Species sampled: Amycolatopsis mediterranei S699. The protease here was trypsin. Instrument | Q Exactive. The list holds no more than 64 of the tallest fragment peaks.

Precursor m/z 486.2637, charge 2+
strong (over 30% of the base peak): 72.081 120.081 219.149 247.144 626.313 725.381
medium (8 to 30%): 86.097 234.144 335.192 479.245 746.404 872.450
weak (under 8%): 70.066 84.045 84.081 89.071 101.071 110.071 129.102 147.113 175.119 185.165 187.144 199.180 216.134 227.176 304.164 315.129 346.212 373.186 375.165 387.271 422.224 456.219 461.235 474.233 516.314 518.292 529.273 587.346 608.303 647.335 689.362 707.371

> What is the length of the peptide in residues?
It has 9 residues.

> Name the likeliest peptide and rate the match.
VFVFGSTSK
Estimated probability: 99%

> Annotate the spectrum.
a2 = 219.149, Imm-V = 72.081, Imm-F = 120.081, y7 = 725.381, b2 = 247.144, y6 = 626.313, y5 = 479.245, y8 = 872.450, y3 = 335.192, y2 = 234.144, y4 = 422.224, y1-H2O = 129.102, y1 = 147.113, y6-H2O = 608.303, y7-H2O = 707.371, b3 = 346.212, y2-H2O = 216.134, Imm-K-NH3 = 84.081, y5-H2O = 461.235, int VFG = 304.164

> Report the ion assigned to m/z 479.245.
The ion at m/z 479.245 is y5, corresponding to the last 5 residues (GSTSK), charge 1+.

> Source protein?
Aminotransferase (RAM_12395, A0A9R0NUL8), residues 242 to 250.

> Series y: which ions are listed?
y1, y2, y3, y4, y5, y6, y7 and y8.